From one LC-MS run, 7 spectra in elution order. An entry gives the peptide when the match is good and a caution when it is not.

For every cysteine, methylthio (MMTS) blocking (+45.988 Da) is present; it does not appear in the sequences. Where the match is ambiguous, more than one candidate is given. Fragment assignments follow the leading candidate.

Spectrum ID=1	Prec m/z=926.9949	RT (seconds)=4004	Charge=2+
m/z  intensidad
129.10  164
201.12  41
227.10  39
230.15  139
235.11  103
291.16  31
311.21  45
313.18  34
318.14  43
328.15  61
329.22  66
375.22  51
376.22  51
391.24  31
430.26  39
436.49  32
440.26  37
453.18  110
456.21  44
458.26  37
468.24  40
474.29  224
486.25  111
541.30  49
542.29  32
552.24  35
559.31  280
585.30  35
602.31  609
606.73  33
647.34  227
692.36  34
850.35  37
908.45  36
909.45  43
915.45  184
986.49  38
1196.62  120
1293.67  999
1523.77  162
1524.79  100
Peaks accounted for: 201.12: internal-VT, 227.10: internal-EP, 230.15: b(2), 311.21: b(3)-H2O, 328.15: internal-TEP, 329.22: b(3), 430.26: b(4), 458.26: internal-KVTE, 541.30: b(5)-H2O, 559.31: b(5), 585.30: y(6)-NH3, 647.34: y(13)^2, 915.45: y(9), 986.49: y(10), 1196.62: y(12), 1293.67: y(13), 1523.77: b(15)
Potential peptides:
1. TKVTEPPIAPESATTPGR selected as M+1	good, 90%

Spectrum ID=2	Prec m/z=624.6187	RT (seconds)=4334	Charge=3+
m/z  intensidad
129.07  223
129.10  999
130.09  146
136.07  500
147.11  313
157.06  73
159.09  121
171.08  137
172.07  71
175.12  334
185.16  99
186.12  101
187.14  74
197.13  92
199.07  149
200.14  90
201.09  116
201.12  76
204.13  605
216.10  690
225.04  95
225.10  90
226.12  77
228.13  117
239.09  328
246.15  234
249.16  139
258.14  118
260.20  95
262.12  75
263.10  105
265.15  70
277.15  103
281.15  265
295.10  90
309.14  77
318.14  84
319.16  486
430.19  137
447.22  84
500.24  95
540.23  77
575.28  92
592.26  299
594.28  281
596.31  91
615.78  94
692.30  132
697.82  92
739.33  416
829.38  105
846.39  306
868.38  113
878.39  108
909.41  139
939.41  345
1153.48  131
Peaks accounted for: 129.10: y(1)-H2O, 130.09: y(1)-NH3, 147.11: y(1), 186.12: y(2)-H2O, 199.07: b(2)-NH3, 204.13: y(2), 216.10: b(2), 319.16: y(3), 430.19: y(4)-NH3, 447.22: y(4), 594.28: y(5), 697.82: y(12)^2, 909.41: y(8), 1153.48: y(10)
Potential peptides:
1. TNFDLKDENSNFQN[+0.9840]GK	firm, 99%

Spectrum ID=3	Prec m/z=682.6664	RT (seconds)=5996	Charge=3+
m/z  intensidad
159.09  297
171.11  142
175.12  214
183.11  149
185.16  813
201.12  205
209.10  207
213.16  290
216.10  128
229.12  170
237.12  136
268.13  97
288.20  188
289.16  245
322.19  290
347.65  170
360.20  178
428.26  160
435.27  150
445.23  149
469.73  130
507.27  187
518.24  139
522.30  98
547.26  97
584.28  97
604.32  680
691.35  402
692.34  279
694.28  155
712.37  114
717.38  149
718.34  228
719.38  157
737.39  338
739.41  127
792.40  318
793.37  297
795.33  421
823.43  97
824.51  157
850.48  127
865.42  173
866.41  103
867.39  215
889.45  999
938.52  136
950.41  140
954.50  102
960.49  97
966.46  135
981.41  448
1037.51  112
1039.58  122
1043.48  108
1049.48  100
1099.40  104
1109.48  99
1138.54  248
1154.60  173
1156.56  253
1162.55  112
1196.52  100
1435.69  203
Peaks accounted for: 159.09: imm. W, 175.12: y(1), 209.10: b(2), 289.16: y(2), 322.19: b(3), 360.20: b(7)-H2O^2, 435.27: b(4), 518.24: y(4), 522.30: b(5), 719.38: b(7)-H2O, 737.39: b(7), 795.33: y(6), 850.48: b(8), 981.41: y(7), 1109.48: y(8), 1196.52: y(9)
Potential peptides:
1. AHLISSQLSQWNYNN[+0.9840]NR	fair, 65%
2. AHLISSQLSQWNYN[+0.9840]NNR	speculative, 25%
3. AHLISSQLSQWNYNNN[+0.9840]R	speculative, 10%

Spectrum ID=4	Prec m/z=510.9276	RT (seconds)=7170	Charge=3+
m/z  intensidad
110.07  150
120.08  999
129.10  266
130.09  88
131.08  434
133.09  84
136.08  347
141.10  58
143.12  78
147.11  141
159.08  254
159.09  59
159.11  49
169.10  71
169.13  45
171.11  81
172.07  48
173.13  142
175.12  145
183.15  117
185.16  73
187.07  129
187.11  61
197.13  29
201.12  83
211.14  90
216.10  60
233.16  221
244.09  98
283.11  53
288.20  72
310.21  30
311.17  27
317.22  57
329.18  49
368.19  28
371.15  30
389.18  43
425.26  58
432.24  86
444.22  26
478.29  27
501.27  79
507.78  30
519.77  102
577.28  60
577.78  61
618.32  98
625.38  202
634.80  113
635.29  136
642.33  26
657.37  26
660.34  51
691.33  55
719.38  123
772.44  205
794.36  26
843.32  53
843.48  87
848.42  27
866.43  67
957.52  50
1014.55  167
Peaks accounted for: 120.08: imm. F, 129.10: y(1)-H2O, 130.09: y(1)-NH3, 136.08: imm. Y, 147.11: y(1), 159.09: imm. W, 159.11: y(3)^2, 317.22: y(3), 432.24: y(4), 501.27: b(5), 618.32: y(5), 719.38: y(6), 848.42: y(7)-H2O, 866.43: y(7)
Potential peptides:
1. SKADVYFTWDGIK selected as M+1	good, 95%

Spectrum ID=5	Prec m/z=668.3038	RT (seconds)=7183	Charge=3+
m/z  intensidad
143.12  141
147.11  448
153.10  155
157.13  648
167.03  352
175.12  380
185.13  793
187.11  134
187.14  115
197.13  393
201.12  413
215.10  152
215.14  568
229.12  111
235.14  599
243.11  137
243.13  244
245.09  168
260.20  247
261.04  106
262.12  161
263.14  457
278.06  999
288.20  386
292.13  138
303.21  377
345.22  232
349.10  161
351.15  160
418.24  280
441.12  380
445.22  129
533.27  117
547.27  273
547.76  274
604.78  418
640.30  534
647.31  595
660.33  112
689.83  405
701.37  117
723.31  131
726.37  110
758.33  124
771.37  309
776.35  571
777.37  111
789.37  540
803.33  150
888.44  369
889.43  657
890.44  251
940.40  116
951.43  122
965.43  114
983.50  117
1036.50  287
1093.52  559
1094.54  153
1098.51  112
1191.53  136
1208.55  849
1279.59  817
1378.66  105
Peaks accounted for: 147.11: y(1), 157.13: a(2), 185.13: b(2), 215.14: internal-LE-CO, 235.14: internal-YV-CO, 243.13: internal-LE, 263.14: internal-YV, 278.06: internal-CQ, 292.13: internal-QY, 303.21: y(2), 349.10: internal-ACQ, 418.24: y(3), 441.12: internal-CQY, 445.22: y(7)^2, 533.27: y(4), 547.27: y(9)^2, 547.76: y(9)^2 iso1, 604.78: y(10)^2, 640.30: y(11)^2, 647.31: y(5), 689.83: y(12)^2, 771.37: y(13)^2, 776.35: y(6), 889.43: y(7), 1036.50: y(8), 1093.52: y(9), 1191.53: y(10)-NH3, 1208.55: y(10), 1279.59: y(11), 1378.66: y(12)
Potential peptides:
1. LACQYVAN[+0.9840]GFLENDDRK	firm, 99%

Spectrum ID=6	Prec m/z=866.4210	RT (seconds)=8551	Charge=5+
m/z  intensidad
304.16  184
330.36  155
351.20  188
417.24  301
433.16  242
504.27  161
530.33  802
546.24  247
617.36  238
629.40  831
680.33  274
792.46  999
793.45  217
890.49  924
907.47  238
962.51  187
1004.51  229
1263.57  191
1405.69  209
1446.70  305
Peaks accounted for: 304.16: y(2), 417.24: y(3), 530.33: y(4), 629.40: y(5), 792.46: y(6), 1446.70: y(12)
Potential peptides:
1. LKPNAPFQYEGPFHVQETM[+15.9949]DFPYKPEANNEYVLLER selected as M+1	tentative, 45%
2. LKPN[+0.9840]APFQYEGPFHVQETM[+15.9949]DFPYKPEANNEYVLLER	speculative, 10%

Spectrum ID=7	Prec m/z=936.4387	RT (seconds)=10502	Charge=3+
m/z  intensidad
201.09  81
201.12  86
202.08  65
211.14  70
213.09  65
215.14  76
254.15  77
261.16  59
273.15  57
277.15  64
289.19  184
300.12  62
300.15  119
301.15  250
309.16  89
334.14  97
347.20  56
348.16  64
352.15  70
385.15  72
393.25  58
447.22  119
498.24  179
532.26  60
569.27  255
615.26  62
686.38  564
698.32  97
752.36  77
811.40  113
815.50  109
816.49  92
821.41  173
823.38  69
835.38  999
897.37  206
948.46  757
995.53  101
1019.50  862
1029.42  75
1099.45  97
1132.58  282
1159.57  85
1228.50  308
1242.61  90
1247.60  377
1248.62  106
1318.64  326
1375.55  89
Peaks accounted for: 201.09: internal-AE, 202.08: b(2), 211.14: internal-PL, 261.16: internal-FL, 273.15: a(3), 300.15: internal-LAD, 301.15: b(3), 347.20: y(3), 447.22: internal-FLAD, 686.38: y(6), 835.38: y(7), 897.37: b(9), 948.46: y(8), 1019.50: y(9), 1099.45: b(11), 1132.58: y(10), 1228.50: b(12), 1247.60: y(11), 1318.64: y(12), 1375.55: b(13)
Potential peptides:
1. NSVYM[+15.9949]GSAAMAEFLADIALCPLEATR selected as M+1	good, 95%

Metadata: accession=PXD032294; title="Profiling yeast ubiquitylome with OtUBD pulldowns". Taxon: Saccharomyces cerevisiae. Sample conditions: material: whole cell lysate, affinity pulldown eluate; medium: YPD; time: mid-exponential phase. Protease used: trypsin. Data were collected on Q Exactive.